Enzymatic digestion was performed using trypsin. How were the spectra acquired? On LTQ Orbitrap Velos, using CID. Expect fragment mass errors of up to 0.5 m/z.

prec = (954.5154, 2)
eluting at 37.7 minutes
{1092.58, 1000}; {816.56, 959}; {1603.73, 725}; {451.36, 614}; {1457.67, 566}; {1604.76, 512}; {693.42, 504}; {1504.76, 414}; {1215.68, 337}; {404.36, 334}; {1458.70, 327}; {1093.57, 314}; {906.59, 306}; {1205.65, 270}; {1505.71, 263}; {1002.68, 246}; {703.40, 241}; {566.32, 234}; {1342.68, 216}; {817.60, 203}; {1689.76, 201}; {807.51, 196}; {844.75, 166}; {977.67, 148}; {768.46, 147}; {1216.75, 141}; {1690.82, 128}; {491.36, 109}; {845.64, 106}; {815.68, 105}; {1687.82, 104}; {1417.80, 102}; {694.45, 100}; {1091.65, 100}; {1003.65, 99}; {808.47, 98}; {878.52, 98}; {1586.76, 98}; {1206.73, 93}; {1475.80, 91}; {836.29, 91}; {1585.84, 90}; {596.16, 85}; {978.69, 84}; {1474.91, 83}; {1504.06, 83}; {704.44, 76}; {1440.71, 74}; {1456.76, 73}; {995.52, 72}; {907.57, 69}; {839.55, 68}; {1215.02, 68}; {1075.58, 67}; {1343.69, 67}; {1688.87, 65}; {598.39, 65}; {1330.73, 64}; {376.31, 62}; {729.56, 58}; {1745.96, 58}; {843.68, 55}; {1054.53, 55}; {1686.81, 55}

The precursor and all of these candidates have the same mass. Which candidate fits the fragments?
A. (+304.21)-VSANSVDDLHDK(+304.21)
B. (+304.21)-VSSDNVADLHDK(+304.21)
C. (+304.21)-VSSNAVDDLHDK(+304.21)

Candidate B. Matches (b and y ions) = 14 for A, 20 for B and 16 for C.

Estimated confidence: high, 99%
Matched peaks: a1 376.31, b1 404.36, y1 451.36, b2 491.36, y2 566.32, b4 693.42, b4 isotope 694.45, y3 703.40, y3 isotope 704.44, b11 2+ 729.56, b5 807.51, b5 isotope 808.47, y4 816.56, y4 isotope 817.60, a6 878.52, b6 906.59, b6 isotope 907.57, b7 977.67, b7 isotope 978.69, y6 1002.68, y6 isotope 1003.65, b8-NH3 1075.58, b8 1092.58, b8 isotope 1093.57, b9 1205.65, b9 isotope 1206.73, y8 1215.68, y8 isotope 1216.75, y9 1330.73, b10 1342.68, b10 isotope 1343.69, y10 1417.80, b11-NH3 1440.71, b11 1457.67, b11 isotope 1458.70, y11 1504.76, y11 isotope 1505.71